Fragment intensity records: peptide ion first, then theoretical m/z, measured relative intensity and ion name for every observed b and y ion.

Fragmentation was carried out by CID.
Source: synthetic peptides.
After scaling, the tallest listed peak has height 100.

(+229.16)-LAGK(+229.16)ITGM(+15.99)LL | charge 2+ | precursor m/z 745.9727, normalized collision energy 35
343.254 <19>(b1) 414.291 <27>(b2) 471.313 <25>(b3) 521.855 <38>(b6^2) 550.291 <23>(y5)
574.849 <2>(y9^2) 623.883 <81>(b8^2) 663.375 <5>(y6) 680.425 <100>(b9^2) 828.571 <9>(b4)
941.655 <14>(b5) 1020.632 <2>(y7) 1042.703 <5>(b6) 1077.654 <14>(y8) 1099.724 <4>(b7)
1148.691 <23>(y9) 1246.759 <1>(b8)

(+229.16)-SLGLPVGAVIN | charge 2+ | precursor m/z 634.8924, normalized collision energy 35
246.145 <37>(y2) 345.213 <16>(y3) 473.272 <16>(y5) 600.392 <79>(b4) 669.393 <74>(y7)
796.513 <32>(b6) 924.572 <63>(b8) 1023.640 <100>(b9)

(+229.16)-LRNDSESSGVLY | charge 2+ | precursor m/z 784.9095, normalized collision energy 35
295.165 <4>(y2) 343.254 <1>(b1) 472.754 <4>(b6^2) 499.355 <1>(b2) 516.270 <1>(b7^2)
559.786 <4>(b8^2) 588.296 <39>(b9^2) 625.319 <2>(y6) 637.831 <91>(b10^2) 694.373 <100>(b11^2)
728.425 <17>(b4) 754.362 <1>(y7) 841.394 <2>(y8) 944.500 <4>(b6) 1031.532 <2>(b7)
1118.564 <1>(b8) 1175.585 <8>(b9) 1226.565 <1>(y11) 1274.654 <15>(b10) 1387.738 <2>(b11)

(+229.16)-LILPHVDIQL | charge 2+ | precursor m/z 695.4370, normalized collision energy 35
260.160 <2>(y2) 343.254 <2>(b1) 373.245 <1>(y3) 402.271 <14>(b5^2) 451.805 <9>(b6^2)
456.338 <6>(b2) 509.318 <84>(b7^2) 565.860 <55>(b8^2) 569.422 <19>(b3) 587.340 <2>(y5)
629.890 <100>(b9^2) 666.475 <2>(b4) 803.534 <11>(b5) 821.452 <9>(y7) 902.602 <9>(b6)
934.536 <2>(y8) 1017.629 <5>(b7) 1047.620 <1>(y9) 1130.714 <9>(b8)

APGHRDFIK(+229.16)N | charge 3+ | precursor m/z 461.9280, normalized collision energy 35
169.097 <4>(b2) 302.205 <4>(y3^2) 317.656 <7>(b6^2) 363.178 <5>(b4) 375.739 <4>(y4^2)
391.191 <9>(b7^2) 433.253 <66>(y5^2) 447.733 <45>(b8^2) 490.319 <23>(y2) 511.303 <7>(y6^2)
579.833 <18>(y7^2) 603.403 <4>(y3) 608.343 <100>(y8^2) 626.362 <32>(b9^2) 634.306 <2>(b6)
656.870 <20>(y9^2) 750.471 <4>(y4)